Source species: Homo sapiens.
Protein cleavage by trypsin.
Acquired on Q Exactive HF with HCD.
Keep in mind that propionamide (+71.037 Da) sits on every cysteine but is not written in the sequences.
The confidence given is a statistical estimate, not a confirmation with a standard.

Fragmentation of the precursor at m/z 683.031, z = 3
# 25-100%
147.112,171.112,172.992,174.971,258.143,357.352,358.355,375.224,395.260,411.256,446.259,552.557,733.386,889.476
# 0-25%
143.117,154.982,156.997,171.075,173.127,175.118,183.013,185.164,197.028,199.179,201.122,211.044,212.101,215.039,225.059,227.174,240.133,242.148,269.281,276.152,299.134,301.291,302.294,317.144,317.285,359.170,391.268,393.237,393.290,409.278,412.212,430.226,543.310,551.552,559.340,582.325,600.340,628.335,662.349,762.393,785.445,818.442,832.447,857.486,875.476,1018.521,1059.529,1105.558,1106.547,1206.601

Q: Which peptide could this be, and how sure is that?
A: LGSTAIGIQTSEGVCLAVEK (99%)

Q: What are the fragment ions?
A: {"y(1)+": 147.112, "y(2)+": 276.152, "y(3)+": 375.224, "y(4)+": 446.259, "y(5)+": 559.340, "y(6)+": 733.386, "y(7)+": 832.447, "y(8)+": 889.476, "y(9)+": 1018.521, "y(10)+": 1105.558, "y(11)+": 1206.601, "b(2)+": 171.112, "b(3)+": 258.143, "b(5)+": 430.226, "b(6)+": 543.310, "b(7)+": 600.340, "b(3)-H2O+": 240.133, "b(5)-H2O+": 412.212, "b(7)-H2O+": 582.325, "a(2)+": 143.117, "AIG internal": 242.148, "QTS-H2O internal": 299.134, "QTS internal": 317.144, "CLA internal": 359.170}

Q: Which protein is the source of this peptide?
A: Proteasome subunit alpha type-5 (PSMA5, P28066), residues 33 to 52.

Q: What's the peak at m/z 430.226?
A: m/z 430.226 is identified as b(5)+, representing the first 5 residues (LGSTA), charge 1+.